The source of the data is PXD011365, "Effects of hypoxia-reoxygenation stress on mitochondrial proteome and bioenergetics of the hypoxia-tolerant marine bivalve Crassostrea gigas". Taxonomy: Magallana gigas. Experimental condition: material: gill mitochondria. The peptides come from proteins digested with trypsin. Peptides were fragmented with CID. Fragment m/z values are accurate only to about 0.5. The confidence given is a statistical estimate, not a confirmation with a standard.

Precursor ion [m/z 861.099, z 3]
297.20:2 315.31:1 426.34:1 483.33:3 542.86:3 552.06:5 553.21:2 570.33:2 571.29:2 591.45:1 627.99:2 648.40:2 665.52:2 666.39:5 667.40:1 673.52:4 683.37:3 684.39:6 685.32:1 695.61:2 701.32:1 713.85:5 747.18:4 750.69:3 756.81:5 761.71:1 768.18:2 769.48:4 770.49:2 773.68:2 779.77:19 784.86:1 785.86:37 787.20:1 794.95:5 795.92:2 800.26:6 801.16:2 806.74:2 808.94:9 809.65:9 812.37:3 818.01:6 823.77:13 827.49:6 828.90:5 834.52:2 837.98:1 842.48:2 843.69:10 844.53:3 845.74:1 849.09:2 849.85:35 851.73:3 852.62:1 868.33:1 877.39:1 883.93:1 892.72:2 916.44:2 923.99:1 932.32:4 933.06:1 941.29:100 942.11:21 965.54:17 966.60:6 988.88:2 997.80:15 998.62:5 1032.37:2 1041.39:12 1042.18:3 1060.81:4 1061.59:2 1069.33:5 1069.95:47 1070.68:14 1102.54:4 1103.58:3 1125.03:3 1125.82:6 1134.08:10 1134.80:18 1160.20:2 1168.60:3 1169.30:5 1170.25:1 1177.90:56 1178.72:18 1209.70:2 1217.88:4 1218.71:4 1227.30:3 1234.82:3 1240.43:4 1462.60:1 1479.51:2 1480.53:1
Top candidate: LNSEGSLPQYFKDHPVYYAGPAK
Estimated confidence: 99%
PTMs: none
Molecular formula: C120H173N29O35
Intensity explained: 54%
Cleavages seen: 10 of 22
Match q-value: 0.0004
Precursor neutral mass: 2580.275 Da
Annotation: 684.39 -> b7-NH3, 685.32 -> b7-NH3 iso1, 747.18 -> y13++, 769.48 -> y7, 770.49 -> y7 iso1, 779.77 -> y21-H2O+++ or y21-NH3+++, 785.86 -> y21+++, 808.94 -> b14++, 823.77 -> y22+++, 892.72 -> y15++, 941.29 -> y16++, 965.54 -> y9, 966.60 -> y9 iso1, 997.80 -> y17++, 1041.39 -> y18++, 1069.95 -> b18++ or y19++, 1102.54 -> y10, 1103.58 -> y10 iso1, 1134.08 -> y20++ or b20++, 1177.90 -> y21++, 1234.82 -> y22++